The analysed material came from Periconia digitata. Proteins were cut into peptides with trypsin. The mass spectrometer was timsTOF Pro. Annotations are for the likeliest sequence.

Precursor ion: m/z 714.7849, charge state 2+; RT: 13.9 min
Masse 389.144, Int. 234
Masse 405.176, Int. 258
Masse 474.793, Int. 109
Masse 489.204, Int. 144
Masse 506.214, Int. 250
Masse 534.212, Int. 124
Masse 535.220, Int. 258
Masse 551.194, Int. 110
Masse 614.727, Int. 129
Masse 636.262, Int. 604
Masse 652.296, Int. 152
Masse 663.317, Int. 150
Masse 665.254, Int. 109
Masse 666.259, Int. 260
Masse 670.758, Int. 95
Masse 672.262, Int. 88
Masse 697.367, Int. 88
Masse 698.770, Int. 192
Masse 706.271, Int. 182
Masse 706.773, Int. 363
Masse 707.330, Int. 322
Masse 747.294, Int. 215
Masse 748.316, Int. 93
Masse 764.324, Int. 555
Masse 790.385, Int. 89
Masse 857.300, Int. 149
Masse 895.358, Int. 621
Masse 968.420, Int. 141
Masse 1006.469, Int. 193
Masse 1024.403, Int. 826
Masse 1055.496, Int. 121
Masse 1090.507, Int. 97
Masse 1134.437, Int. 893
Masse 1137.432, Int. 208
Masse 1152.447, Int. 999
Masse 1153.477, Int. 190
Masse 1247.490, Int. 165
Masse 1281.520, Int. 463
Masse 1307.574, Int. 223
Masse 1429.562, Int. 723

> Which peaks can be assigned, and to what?
- 636.26: y5
- 764.32: y6
- 895.36: y7
- 1024.40: y8
- 1152.45: y9
- 1281.52: y10
- 405.18: b3
- 534.21: b4
- 665.25: b5
- 489.20: y4-H2O
- 747.29: y6-NH3
- 1134.44: y9-H2O
- 706.27: p-NH3++
- 389.14: internal-QEM

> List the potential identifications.
FEQEMQENDMK
Probability: 99%
Close rivals: none in contention

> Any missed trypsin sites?
None present.

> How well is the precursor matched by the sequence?
-10.1 ppm, based on a calculated m/z of 714.7921.